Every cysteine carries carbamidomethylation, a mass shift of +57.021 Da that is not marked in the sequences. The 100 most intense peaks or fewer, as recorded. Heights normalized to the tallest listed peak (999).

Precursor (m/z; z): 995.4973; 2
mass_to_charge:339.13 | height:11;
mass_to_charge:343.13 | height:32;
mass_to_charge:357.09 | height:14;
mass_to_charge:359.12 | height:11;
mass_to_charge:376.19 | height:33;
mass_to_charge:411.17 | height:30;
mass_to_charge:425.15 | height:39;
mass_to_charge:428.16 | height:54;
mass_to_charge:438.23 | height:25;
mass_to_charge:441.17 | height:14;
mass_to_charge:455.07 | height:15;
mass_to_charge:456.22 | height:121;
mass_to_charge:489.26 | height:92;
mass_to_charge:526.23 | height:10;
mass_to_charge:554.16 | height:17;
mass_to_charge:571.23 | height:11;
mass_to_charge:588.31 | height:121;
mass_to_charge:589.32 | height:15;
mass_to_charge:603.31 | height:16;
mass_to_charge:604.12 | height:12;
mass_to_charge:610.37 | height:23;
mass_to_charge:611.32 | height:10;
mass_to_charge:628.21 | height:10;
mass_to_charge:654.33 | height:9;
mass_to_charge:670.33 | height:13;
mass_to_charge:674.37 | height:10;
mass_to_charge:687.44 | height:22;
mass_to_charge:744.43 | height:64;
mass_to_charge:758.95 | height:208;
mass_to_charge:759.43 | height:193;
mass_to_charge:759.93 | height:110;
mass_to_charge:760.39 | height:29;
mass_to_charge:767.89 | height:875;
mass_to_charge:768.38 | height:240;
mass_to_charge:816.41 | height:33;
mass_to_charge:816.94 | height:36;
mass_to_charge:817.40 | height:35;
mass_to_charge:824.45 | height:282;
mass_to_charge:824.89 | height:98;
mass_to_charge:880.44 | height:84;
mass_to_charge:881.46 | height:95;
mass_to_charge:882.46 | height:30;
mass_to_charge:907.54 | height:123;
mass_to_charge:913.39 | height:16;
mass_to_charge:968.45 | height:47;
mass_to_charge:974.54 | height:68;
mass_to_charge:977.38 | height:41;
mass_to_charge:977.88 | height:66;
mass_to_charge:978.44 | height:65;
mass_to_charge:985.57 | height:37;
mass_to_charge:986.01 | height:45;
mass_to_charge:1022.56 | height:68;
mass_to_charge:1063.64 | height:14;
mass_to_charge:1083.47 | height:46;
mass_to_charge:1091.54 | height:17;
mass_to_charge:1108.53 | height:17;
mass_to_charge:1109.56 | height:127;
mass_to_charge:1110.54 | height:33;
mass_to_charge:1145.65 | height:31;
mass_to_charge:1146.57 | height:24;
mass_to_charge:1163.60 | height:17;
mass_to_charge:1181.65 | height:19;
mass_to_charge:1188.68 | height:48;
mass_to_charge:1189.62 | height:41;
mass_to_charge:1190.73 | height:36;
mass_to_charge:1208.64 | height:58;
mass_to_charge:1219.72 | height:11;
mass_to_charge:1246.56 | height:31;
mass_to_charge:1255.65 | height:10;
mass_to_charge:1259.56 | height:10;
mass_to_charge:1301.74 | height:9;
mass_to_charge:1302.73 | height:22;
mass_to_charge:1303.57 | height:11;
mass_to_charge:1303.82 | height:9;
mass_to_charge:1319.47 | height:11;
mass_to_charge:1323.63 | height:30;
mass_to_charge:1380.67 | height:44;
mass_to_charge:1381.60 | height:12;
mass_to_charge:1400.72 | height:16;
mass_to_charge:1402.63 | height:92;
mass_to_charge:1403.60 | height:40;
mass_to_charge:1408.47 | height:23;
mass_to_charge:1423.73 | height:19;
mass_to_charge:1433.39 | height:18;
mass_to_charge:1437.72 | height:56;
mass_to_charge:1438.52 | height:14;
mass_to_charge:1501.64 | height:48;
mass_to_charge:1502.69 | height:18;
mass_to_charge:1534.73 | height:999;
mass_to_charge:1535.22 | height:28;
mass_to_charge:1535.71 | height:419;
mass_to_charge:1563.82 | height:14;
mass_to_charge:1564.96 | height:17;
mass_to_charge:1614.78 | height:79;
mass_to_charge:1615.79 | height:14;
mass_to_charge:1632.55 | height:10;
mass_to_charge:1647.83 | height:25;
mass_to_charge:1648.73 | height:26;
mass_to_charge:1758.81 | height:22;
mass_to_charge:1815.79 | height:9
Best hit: GGEVLPGGDVSDYGVVLGSGR
Posterior probability: 0.99
Modified residues: none
Molecular formula: C85H136N24O31
Theoretical neutral mass: 1988.9803 Da
Error: -0.1 ppm
Bonds covered: 15 of 20
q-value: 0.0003
Observed mass: 1988.980 Da
Order taken from the database: G1-V4, G18-S19, G20-R21
Assigned peaks: y4 (376.19) | y5 (489.26) | y6 (588.31) | y7 (687.44) | y8 (744.43) | y9 (907.54) | y10 (1022.56) | y11 (1109.56) | y12 (1208.64) | y13 (1323.63) | y14 (1380.67) | y15 (1437.72) | y16 (1534.73) | y16++ (767.89) | y17 (1647.83) | y17++ (824.45) | b4 (343.13) | b5 (456.22) | b7 (610.37) | b10 (881.46) | b11 (968.45) | b12 (1083.47) | b13 (1246.56) | b15 (1402.63) | b16 (1501.64) | b17 (1614.78) | b19 (1758.81) | y16-H2O++ (758.95) | b5-H2O (438.23) | a5 (428.16) | y6 isotope (589.32) | b7 isotope (611.32) | b10 isotope (882.46) | y11 isotope (1110.54) | y14 isotope (1381.60) | b15 isotope (1403.60) | y15 isotope (1438.52) | b16 isotope (1502.69) | b17 isotope (1615.79) | y17 isotope (1648.73)

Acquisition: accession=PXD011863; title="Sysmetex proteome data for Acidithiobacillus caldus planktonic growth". This sample is of Acidithiobacillus caldus origin. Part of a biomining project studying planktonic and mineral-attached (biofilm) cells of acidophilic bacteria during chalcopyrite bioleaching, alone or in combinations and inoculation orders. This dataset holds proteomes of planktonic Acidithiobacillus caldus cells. The sample: material: planktonic cells. The digest was prepared with trypsin. The instrument used was LTQ Orbitrap Elite. MS2 resolution: low (0.5 m/z tolerance).